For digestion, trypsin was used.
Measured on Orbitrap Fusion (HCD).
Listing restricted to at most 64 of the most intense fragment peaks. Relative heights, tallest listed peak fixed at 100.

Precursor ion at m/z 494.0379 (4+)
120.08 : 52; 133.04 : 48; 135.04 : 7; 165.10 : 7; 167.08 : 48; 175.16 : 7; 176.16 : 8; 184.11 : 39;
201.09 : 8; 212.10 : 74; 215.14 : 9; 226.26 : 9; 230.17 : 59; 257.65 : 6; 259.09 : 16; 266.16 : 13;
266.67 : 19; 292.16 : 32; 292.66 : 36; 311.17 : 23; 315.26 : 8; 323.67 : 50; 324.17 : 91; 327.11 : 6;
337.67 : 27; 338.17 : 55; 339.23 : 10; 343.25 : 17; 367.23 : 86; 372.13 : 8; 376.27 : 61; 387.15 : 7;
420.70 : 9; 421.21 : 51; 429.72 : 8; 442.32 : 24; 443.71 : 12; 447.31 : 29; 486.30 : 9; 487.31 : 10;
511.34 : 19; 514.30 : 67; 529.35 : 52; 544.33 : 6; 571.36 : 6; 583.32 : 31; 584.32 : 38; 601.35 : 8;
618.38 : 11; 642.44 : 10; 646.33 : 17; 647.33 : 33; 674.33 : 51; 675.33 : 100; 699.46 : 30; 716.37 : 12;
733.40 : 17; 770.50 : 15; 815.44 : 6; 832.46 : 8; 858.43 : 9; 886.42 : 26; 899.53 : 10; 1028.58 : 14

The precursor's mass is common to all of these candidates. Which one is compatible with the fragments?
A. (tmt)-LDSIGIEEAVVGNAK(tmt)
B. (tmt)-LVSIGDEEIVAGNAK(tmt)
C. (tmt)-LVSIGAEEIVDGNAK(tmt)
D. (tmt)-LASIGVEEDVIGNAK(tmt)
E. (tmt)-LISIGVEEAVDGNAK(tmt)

The answer is C. Matches (b and y ions) = 4 for A, 8 for B, 13 for C, 7 for D and 6 for E.

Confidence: 99%
Assigned peaks:
y1: 376.27
cleaved tag: 230.17
b3: 529.35
b5: 699.46
y2: 447.31
b2: 442.32
b3-H2O: 511.34
y5: 733.40
b1: 343.25
b6: 770.50
b8: 1028.58
y5-NH3: 716.37
y4: 618.38
b7: 899.53
b4: 642.44
y4-NH3: 601.35
a1: 315.26
y6: 832.46
int(GAEE): 387.15
y3-NH3: 544.33
y6-NH3: 815.44